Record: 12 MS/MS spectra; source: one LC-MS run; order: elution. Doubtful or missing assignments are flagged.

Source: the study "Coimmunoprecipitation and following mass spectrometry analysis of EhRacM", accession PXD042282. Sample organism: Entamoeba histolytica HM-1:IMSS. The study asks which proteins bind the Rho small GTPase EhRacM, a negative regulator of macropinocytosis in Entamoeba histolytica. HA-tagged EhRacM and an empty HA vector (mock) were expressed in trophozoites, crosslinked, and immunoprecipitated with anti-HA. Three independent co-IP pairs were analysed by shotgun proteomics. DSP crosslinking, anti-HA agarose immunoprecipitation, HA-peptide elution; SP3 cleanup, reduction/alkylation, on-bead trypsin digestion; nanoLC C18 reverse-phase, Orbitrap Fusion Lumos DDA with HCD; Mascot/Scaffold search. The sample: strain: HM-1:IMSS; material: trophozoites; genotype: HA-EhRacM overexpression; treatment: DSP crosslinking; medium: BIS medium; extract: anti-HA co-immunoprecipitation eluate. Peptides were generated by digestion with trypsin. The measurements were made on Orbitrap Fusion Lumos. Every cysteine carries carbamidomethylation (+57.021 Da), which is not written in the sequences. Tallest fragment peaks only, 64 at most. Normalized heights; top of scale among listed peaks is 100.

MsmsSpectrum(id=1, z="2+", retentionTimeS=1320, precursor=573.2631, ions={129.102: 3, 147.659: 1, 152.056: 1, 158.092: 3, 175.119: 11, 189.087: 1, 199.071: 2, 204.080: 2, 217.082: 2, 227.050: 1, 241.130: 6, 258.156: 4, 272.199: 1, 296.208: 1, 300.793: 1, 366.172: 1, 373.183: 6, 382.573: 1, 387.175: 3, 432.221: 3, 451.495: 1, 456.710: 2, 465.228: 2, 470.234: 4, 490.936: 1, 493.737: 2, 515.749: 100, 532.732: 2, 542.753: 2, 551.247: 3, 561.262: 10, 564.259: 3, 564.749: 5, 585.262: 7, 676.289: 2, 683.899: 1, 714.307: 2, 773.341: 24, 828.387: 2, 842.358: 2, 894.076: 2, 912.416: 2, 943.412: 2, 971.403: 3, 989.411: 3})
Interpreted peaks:
175.119,y1
432.221,y3
561.262,y4
676.289,y5
773.341,y6
387.175,y6++
465.228,y7++
515.749,y8++
217.082,b2
373.183,b3
470.234,b4
585.262,b5
714.307,b6
842.358,b7
971.403,b8
158.092,y1-NH3
912.416,y7-NH3
456.710,y7-NH3++
199.071,b2-H2O
189.087,a2
943.412,a8
564.259,p-H2O++
564.749,p-NH3++
258.156,internal-TR
Peptide candidates: {"DTRPDEQER": "confident, 99%"}
Formula: C44H72N16O20; Termini: one end was not made by the enzyme

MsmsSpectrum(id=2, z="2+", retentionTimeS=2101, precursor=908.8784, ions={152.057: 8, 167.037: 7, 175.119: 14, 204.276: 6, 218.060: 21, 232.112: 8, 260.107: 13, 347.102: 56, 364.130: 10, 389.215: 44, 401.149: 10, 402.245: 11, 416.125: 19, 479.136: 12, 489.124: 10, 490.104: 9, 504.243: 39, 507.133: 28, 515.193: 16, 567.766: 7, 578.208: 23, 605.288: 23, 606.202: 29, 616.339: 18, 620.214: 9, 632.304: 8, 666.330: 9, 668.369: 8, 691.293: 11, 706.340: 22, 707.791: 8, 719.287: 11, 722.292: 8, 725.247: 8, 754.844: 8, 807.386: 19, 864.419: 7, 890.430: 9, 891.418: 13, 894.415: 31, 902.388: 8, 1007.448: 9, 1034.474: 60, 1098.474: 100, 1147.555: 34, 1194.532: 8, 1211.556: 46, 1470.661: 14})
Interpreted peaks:
389.215,y4
504.243,y5
605.288,y6
706.340,y7
807.386,y8
894.415,y9
1098.474,y11
1211.556,y12
1470.661,y14
218.060,b2
347.102,b3
507.133,b4
606.202,b5
719.287,b6
1034.474,y11-CH4SO
1147.555,y12-CH4SO
1194.532,y12-NH3
489.124,b4-H2O
479.136,a4
578.208,a5
691.293,a6
232.112,internal-CV-CO
260.107,internal-CV
Peptide candidates: {"CGECVIGM(ox)STTTN(deam)GGQK": "confident, 99%"}
Formula: C69H117N21O30S3

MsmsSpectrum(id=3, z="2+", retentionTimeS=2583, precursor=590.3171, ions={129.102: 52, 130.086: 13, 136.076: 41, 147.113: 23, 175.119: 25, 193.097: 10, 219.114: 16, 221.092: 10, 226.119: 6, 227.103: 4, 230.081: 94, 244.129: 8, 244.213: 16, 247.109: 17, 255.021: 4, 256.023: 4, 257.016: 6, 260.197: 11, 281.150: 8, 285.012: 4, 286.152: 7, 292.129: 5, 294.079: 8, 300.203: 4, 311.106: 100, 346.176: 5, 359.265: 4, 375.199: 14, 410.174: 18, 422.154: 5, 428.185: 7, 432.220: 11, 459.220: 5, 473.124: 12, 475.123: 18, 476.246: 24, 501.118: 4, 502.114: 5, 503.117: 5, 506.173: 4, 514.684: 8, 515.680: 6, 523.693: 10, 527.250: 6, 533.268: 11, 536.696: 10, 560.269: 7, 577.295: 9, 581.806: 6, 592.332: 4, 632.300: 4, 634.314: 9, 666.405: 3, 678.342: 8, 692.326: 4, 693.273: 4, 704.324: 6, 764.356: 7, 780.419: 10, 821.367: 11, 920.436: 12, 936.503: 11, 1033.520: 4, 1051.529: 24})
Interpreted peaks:
147.113,y1
260.197,y2
359.265,y3
780.419,y6
936.503,y8
1051.529,y9
244.129,b2
692.326,b6
821.367,b7
920.436,b8
1033.520,b9
129.102,y1-H2O
130.086,y1-NH3
226.119,b2-H2O
227.103,b2-NH3
581.806,p-NH3++
422.154,internal-YEE
136.076,immonium Y
Peptide candidates: {"KN(deam)GVYEEVLK": "confident, 99%"}
Formula: C53H86N12O18

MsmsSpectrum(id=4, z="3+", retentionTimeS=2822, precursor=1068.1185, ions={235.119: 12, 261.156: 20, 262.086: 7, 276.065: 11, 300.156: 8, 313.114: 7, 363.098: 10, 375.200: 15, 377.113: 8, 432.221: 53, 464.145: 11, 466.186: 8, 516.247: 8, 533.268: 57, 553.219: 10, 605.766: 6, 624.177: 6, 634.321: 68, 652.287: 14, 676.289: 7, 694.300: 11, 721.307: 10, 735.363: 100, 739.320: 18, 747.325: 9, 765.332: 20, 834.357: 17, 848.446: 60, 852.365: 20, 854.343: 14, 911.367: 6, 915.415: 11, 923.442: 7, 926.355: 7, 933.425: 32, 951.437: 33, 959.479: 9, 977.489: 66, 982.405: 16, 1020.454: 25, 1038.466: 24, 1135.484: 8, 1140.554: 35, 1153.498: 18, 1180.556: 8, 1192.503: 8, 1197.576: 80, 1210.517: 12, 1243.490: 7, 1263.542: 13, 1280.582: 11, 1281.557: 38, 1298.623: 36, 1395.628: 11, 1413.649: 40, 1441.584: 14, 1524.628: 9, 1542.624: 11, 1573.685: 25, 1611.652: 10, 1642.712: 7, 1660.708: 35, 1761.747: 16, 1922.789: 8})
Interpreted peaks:
261.156,y2
375.200,y3
432.221,y4
533.268,y5
634.321,y6
735.363,y7
848.446,y8
977.489,y9
1140.554,y10
1197.576,y11
1298.623,y12
1413.649,y13
1573.685,y14
1660.708,y15
1761.747,y16
300.156,b3
694.300,b6
765.332,b7
852.365,b8
951.437,b9
1038.466,b10
1153.498,b11
1210.517,b12
605.766,b12++
1281.557,b13
1441.584,b14
1542.624,b15
959.479,y9-H2O
1180.556,y11-NH3
1395.628,y13-H2O
1642.712,y15-H2O
676.289,b6-H2O
747.325,b7-H2O
834.357,b8-H2O
933.425,b9-H2O
1020.454,b10-H2O
1135.484,b11-H2O
1192.503,b12-H2O
1263.542,b13-H2O
1524.628,b15-H2O
1611.652,b16-H2O
923.442,a9
235.119,internal-PH
262.086,internal-CT
276.065,internal-CD
363.098,internal-SCD
377.113,internal-CDT
464.145,internal-TSCD
466.186,internal-PHCA
553.219,internal-PHCAS
652.287,internal-PHCASV
Peptide candidates: {"EAVPHCASVSN(deam)GACTSCDTGYELTTTGNNK": "confident, 99%"}
Formula: C127H200N38O53S3

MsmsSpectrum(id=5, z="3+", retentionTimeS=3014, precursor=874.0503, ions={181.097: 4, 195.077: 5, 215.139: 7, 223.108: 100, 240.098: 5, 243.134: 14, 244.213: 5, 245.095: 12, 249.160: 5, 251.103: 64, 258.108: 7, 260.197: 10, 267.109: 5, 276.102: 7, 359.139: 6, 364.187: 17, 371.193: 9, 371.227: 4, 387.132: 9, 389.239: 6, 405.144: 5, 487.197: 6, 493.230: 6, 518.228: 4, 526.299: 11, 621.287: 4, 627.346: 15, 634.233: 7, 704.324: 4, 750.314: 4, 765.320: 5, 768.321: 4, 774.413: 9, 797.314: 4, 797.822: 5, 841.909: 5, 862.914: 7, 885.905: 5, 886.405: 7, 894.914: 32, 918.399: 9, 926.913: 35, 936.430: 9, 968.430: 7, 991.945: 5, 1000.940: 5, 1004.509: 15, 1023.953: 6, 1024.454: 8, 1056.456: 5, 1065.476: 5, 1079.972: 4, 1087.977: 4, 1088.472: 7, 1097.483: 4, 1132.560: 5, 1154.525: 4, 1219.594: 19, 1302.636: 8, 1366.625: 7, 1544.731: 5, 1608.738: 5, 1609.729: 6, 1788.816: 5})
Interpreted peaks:
260.197,y2
389.239,y3
526.299,y4
627.346,y5
774.413,y6
1004.509,y8
1132.560,y9
1219.594,y10
1366.625,y11
1608.738,y13
251.103,b2
364.187,b3
493.230,b4
621.287,b5
371.227,y3-H2O
1302.636,y11-CH4SO
1544.731,y13-CH4SO
223.108,a2
215.139,internal-IE-CO
240.098,internal-EQ-H2O
243.134,internal-IE
258.108,internal-EQ
267.109,internal-HE
276.102,internal-QM(ox)
371.193,internal-IEQ
1609.729,y13 isotope
Peptide candidates: {"SYIEQM(diox)PMNQM(ox)SQETFTHELK": "possible, 50%", "SYIEQMPM(diox)NQM(ox)SQETFTHELK": "possible, 40%"}
Localization is not certain.

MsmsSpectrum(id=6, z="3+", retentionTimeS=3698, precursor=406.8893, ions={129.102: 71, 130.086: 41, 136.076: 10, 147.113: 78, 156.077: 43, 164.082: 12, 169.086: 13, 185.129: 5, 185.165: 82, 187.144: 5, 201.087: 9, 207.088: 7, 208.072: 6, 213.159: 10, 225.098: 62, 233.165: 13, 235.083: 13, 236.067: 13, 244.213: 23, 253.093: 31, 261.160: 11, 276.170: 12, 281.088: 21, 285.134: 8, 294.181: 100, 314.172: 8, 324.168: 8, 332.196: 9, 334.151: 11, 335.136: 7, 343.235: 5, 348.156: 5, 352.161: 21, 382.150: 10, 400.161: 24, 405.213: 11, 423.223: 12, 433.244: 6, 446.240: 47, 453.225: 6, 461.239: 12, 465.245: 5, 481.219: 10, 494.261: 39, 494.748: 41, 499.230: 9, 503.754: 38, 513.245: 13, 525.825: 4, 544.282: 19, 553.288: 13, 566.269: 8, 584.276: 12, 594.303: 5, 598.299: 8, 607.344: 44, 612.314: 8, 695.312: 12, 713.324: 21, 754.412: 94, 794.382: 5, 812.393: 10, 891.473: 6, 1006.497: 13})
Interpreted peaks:
147.113,y1
294.181,y2
423.223,y3
494.261,y4
607.344,y5
754.412,y6
891.473,y7
446.240,y7++
1006.497,y8
503.754,y8++
553.288,y9++
213.159,b2
465.245,b4
612.314,b5
129.102,y1-H2O
130.086,y1-NH3
276.170,y2-H2O
405.213,y3-H2O
494.748,y8-H2O++
544.282,y9-H2O++
594.303,b5-H2O
185.165,a2
185.129,internal-IA
201.087,internal-AE
225.098,internal-N(deam)H-CO
233.165,internal-FI-CO
253.093,internal-N(deam)H
261.160,internal-FI
285.134,internal-HF
314.172,internal-IAE
332.196,internal-FIA
348.156,internal-AEF
352.161,internal-VN(deam)H
400.161,internal-N(deam)HF
461.239,internal-FIAE
499.230,internal-VN(deam)HF
513.245,internal-N(deam)HFI
Peptide candidates: {"LVN(deam)HFIAEFK": "confident, 99%"}
Formula: C59H87N13O15

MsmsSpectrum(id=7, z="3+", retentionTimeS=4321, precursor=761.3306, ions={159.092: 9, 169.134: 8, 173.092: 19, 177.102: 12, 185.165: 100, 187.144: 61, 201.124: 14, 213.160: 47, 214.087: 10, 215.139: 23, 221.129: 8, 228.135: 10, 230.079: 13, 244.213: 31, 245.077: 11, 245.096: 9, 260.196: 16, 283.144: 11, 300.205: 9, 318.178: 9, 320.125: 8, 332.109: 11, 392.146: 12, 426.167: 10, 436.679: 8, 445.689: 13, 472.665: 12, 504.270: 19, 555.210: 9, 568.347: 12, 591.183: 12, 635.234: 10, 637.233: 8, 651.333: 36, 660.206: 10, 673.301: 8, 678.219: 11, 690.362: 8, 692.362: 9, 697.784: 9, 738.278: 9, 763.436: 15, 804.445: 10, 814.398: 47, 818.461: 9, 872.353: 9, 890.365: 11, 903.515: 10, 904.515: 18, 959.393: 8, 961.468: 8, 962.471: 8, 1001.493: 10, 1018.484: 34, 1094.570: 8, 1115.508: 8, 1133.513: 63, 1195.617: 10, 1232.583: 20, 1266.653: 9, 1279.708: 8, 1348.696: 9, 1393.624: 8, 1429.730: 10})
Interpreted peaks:
260.196,y2
504.270,y4
651.333,y5
814.398,y6
961.468,y7
1018.484,y8
1133.513,y9
1232.583,y10
213.160,b2
890.365,b9
1115.508,y9-H2O
872.353,b9-H2O
185.165,a2
201.124,internal-IS
230.079,internal-GN(deam)G
245.077,internal-DE
320.125,internal-DGF
392.146,internal-FDE
426.167,internal-YFD
555.210,internal-YFDE
962.471,y7 isotope
Peptide candidates: {"VISGN(deam)GCNSCVDGFYFDEIK": "probable, 85%", "VISGNGCN(deam)SCVDGFYFDEIK": "unlikely, 10%"}
Localization is not certain.
Formula: C98H144N24O35S2

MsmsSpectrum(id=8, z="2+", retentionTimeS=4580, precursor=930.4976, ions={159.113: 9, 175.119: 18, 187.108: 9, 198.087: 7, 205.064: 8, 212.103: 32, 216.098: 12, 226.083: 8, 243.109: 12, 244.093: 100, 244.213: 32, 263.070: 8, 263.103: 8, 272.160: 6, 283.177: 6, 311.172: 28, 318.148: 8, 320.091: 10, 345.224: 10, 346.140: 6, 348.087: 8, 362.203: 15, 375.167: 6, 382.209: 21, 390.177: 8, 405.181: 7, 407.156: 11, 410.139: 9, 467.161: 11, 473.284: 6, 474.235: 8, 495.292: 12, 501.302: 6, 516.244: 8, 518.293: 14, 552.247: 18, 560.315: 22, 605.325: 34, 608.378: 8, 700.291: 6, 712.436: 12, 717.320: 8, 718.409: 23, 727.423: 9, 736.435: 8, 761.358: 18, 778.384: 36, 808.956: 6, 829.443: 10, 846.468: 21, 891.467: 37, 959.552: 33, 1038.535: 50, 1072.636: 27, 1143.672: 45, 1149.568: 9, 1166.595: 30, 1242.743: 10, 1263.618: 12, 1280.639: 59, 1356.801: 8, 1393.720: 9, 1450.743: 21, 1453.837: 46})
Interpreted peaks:
362.203,y3
518.293,y5
605.325,y6
718.409,y7
846.468,y8
959.552,y9
1072.636,y10
1143.672,y11
1242.743,y12
1453.837,y14
727.423,y14++
808.956,y15++
244.093,b2
407.156,b3
717.320,b6
829.443,y8-NH3
226.083,b2-H2O
700.291,b6-NH3
216.098,a2
311.172,internal-PNV
375.167,internal-YPN
382.209,internal-PNVA
474.235,internal-YPNV
495.292,internal-PNVAL
608.378,internal-PNVALL
Peptide candidates: {"N(deam)QYPNVALLQISGVNTK": "likely, 80%", "NQ(deam)YPNVALLQISGVNTK": "unlikely, 15%"}
Localization is not certain.

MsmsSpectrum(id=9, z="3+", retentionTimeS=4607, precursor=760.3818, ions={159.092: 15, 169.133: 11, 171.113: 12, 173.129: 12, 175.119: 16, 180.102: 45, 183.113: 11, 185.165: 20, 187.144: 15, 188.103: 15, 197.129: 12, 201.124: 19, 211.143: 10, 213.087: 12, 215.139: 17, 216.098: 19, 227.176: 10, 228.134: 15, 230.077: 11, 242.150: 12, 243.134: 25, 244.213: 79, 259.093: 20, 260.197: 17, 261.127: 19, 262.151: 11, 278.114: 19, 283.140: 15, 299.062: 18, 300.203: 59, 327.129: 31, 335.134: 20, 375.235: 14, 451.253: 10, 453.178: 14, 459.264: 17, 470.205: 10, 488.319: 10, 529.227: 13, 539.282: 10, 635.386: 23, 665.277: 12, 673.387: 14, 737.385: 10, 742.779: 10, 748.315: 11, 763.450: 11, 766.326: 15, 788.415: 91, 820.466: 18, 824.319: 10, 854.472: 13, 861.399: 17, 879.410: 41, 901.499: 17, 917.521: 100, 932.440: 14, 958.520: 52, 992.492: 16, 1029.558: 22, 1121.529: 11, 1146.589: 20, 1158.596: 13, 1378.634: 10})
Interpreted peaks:
260.197,y2
187.144,y3++
673.387,y6
788.415,y7
901.499,y8
451.253,y8++
958.520,y9
1029.558,y10
1158.596,y11
665.277,b5
766.326,b6
879.410,b7
992.492,b8
1121.529,b9
1378.634,b12
748.315,b6-H2O
861.399,b7-H2O
242.150,internal-AGL
Peptide candidates: {"DKEYETILEEAGLN(deam)GENIIK": "confident, 98%"}
Formula: C99H159N23O38

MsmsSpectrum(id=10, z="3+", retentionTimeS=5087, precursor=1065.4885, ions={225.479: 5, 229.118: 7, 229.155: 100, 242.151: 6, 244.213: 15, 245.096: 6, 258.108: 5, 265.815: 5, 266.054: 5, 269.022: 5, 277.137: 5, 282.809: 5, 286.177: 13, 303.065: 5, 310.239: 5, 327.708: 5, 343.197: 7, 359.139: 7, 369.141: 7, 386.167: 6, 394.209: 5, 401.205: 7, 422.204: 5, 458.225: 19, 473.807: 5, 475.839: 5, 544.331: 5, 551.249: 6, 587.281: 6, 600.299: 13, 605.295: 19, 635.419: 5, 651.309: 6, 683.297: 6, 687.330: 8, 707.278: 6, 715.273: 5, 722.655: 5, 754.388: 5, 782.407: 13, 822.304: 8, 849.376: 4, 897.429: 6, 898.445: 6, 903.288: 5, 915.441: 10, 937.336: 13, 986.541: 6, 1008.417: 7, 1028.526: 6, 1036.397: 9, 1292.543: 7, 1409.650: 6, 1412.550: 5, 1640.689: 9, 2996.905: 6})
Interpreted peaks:
229.155,y2
286.177,y3
401.205,y4
458.225,y5
605.295,y6
1640.689,y15
343.197,b3
600.299,b5
687.330,b6
915.441,b8
1028.526,b9
782.407,b7-H2O
897.429,b8-H2O
229.118,internal-ID
242.151,internal-IQ
245.096,internal-PM(ox)
258.108,internal-QE
359.139,internal-PM(ox)N
386.167,internal-QQE
707.278,internal-PM(ox)NSFN
Peptide candidates: {"TIQQESIDINDPSIPM(ox)NSFNDDVFGN(deam)GPI": "probable, 90%"}
Formula: C137H208N34O52S

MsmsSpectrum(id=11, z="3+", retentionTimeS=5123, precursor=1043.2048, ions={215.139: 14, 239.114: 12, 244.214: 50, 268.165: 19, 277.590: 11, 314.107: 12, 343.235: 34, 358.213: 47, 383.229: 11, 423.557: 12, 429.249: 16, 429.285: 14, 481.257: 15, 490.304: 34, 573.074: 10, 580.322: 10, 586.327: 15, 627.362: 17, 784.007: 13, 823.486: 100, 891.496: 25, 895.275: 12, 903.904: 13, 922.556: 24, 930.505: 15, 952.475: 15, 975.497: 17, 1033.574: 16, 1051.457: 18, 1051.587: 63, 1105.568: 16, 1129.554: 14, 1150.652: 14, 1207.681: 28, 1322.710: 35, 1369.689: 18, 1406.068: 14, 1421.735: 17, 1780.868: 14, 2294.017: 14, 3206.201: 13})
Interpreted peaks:
343.235,y3
490.304,y4
627.362,y5
823.486,y7
922.556,y8
1051.587,y9
1150.652,y10
1207.681,y11
1322.710,y12
975.497,y18++
1421.735,y26++
215.139,b2
383.229,b4
1033.574,y9-H2O
268.165,b3-H2O
358.213,internal-PLF
429.249,internal-APLF
481.257,internal-PVHF
586.327,internal-PLFVE
Peptide candidates: {"ITAPLFVESGYGLNDDLN(deam)GVEVPVHFPVK": "probable, 90%"}
Formula: C145H219N33O44

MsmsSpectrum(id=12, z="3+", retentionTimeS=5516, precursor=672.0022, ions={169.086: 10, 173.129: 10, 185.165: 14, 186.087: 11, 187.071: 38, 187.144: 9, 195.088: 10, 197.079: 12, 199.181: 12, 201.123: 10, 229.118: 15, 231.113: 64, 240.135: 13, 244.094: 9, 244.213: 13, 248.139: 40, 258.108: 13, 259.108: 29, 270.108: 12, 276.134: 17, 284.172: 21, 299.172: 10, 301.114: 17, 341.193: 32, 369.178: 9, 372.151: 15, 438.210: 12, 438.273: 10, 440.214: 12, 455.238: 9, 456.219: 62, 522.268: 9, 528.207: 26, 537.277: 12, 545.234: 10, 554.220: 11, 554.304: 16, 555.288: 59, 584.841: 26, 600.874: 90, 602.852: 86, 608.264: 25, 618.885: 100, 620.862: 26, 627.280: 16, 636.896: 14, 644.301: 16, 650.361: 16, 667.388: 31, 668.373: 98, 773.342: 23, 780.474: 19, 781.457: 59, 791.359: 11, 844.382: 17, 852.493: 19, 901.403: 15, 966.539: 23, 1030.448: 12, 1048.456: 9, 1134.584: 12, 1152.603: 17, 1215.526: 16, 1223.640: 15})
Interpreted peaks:
284.172,y2
341.193,y3
456.219,y4
555.288,y5
668.373,y6
781.457,y7
852.493,y8
966.539,y9
1152.603,y11
1223.640,y12
537.277,y16+++
276.134,b2
791.359,b7
1048.456,b10
438.210,y4-H2O
1134.584,y11-H2O
259.108,b2-NH3
545.234,b5-H2O
644.301,b6-H2O
773.342,b7-H2O
844.382,b8-H2O
901.403,b9-H2O
1030.448,b10-H2O
1215.526,b12-H2O
248.139,a2
173.129,internal-TV-CO
186.087,internal-NA
187.071,internal-EG
195.088,internal-GH
201.123,internal-TV
229.118,internal-VE
244.094,internal-EN
258.108,internal-EAG
299.172,internal-NAI
301.114,internal-GEN
372.151,internal-AGEN
Peptide candidates: {"QFEGTVEAGENAIIVN(deam)GHK": "confident, 98%"}
Formula: C87H136N24O31